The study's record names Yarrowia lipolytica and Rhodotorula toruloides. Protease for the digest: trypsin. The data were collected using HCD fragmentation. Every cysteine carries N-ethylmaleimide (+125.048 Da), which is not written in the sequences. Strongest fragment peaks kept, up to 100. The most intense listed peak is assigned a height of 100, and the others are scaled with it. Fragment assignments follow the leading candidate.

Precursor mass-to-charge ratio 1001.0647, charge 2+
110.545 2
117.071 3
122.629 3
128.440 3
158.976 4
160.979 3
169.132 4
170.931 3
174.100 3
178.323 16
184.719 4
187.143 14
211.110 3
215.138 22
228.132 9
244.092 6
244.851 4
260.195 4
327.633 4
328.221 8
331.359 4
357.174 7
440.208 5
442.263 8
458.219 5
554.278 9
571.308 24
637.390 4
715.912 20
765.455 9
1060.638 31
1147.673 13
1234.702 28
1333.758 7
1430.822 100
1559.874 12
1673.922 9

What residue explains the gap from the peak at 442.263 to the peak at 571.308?
The spacing of 129.045 matches glutamate (E), whose residue mass is 129.043.

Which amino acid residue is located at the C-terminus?
Lysine, symbol K.

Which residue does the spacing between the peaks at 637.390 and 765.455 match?
The difference is 128.065, which corresponds to glutamine (Q), residue mass 128.059.

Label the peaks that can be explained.
a(2) 187.143
b(2) 215.138
internal LN 228.132
internal NE 244.092
y(2) 260.195
b(3) 328.221
internal LNE 357.174
b(4) 442.263
b(5)-NH3 554.278
b(5) 571.308
y(5) 637.390
y(13)(2+) 715.912
y(6) 765.455
y(9) 1060.638
y(10) 1147.673
y(11) 1234.702
y(12) 1333.758
y(13) 1430.822
y(14) 1559.874
y(15) 1673.922

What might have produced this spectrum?
TLLNEPVSSPVVQTLYLK, probability 99%

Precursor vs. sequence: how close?
The calculated m/z comes out at 1001.0670, for an error of -2.3 ppm.

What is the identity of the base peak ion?
The ion y(13) gives the peak at m/z 1430.822; it corresponds to the last 13 residues (PVSSPVVQTLYLK), charge 1+.

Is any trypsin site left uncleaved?
It has none.

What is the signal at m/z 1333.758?
That's y(12) at m/z 1333.758, in other words the last 12 residues (VSSPVVQTLYLK), charge 1+.